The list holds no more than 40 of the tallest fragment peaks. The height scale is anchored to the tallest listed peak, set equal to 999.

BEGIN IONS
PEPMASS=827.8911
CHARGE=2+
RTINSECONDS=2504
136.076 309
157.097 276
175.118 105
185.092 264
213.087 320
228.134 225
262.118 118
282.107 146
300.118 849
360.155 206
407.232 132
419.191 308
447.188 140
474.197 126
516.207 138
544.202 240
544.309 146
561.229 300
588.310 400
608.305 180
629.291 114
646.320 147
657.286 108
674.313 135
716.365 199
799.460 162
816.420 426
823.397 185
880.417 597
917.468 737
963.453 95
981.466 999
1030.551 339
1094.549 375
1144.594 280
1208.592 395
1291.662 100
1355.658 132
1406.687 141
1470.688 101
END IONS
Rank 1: SPDFNLTGSQSNM[+15.9949]LK - 99%
Formula: C69H111N19O26S; Monoisotopic mass: 1653.7668 Da; Cleavages seen: 9 of 14; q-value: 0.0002; Protein: Glutamate receptor ionotropic, NMDA 2A (Grin2a, P35436); Location: 882-896; Taxon: Mus musculus; Observed mass: 1653.768 Da; Residues whose order the peaks leave open: S1-P2, S9-Q10, S11-N12, M13-K15
Assignments:
ion	m/z
y9	981.466
b3	300.118
y9-CH4SO	917.468
y8	880.417
y8-CH4SO	816.420
y11	1208.592
y10	1094.549
y10-CH4SO	1030.551
PD internal	213.087
a4	419.191
b5	561.229
y11-CH4SO	1144.594
a2	157.097
b2	185.092
b5-NH3	544.202
NL internal	228.134
PDF internal	360.155
y7	823.397
y5	608.305
a6	646.320
y5-CH4SO	544.309
b3-H2O	282.107
y13-CH4SO	1406.687
b4	447.188
b6	674.313
y12	1355.658
y3	407.232
PDFN internal	474.197
FN internal	262.118
b6-NH3	657.286
y13	1470.688
y12-CH4SO	1291.662
y9-H2O	963.453

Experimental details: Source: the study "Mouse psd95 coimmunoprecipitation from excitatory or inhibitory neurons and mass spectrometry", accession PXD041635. Species sampled: Mus musculus. Recorded for this sample: genotype: PSD95-GFP knock-in, Cre in vGAT inhibitory neurons; neuron type: inhibitory; extract: GFP nanobody pull-down of PSD95 complexes. Digestion enzyme: trypsin. The peptide ions were fragmented by HCD; the mass spectrometer was LTQ.